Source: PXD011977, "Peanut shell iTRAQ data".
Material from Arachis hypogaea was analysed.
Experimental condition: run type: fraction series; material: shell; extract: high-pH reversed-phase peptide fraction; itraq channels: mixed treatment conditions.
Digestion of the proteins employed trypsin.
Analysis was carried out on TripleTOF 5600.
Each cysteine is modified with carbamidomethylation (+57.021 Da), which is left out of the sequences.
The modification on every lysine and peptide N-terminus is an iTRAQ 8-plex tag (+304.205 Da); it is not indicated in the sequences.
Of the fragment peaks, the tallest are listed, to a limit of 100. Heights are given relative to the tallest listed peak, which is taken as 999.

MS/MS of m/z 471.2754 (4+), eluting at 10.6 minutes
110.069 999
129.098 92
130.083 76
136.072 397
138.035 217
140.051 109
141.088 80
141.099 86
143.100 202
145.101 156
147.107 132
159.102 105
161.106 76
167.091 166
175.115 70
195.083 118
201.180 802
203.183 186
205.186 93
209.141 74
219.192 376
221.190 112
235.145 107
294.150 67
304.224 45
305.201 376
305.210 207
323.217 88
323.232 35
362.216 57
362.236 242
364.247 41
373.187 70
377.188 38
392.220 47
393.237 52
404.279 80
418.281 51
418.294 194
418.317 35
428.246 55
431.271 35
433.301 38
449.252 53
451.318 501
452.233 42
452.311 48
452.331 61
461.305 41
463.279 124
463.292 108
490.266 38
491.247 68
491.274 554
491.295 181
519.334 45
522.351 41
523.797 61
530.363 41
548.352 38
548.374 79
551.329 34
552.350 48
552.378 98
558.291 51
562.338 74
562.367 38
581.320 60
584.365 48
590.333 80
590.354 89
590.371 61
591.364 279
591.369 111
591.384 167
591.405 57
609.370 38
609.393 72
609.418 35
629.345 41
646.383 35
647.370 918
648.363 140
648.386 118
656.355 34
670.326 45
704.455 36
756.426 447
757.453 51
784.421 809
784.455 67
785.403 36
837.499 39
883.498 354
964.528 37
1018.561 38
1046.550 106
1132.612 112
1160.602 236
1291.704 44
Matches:
#1 GEVGHVYNIGTK - high
Modified residues: only the fixed ones
Elemental formula: C70[13C]14H136N22[15N]2O24
Theoretical neutral mass: 1881.0570 Da
Intensity explained: 43%
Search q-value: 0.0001
Peak identities: H immonium = 110.069, b4 = 647.370, b5 = 784.421, b2 = 491.274, y1 = 451.318, y3^2 = 305.201, b6 = 883.498, b1 = 362.236, b8 = 1160.602, y6-H2O^2 = 491.295, y3-H2O = 591.384, a2 = 463.279, a8 = 1132.612, b7 = 1046.550, b3 = 590.354, y3 = 609.393, b4-H2O = 629.345, int VYNI = 490.266, a7 = 1018.561, y4-H2O = 704.455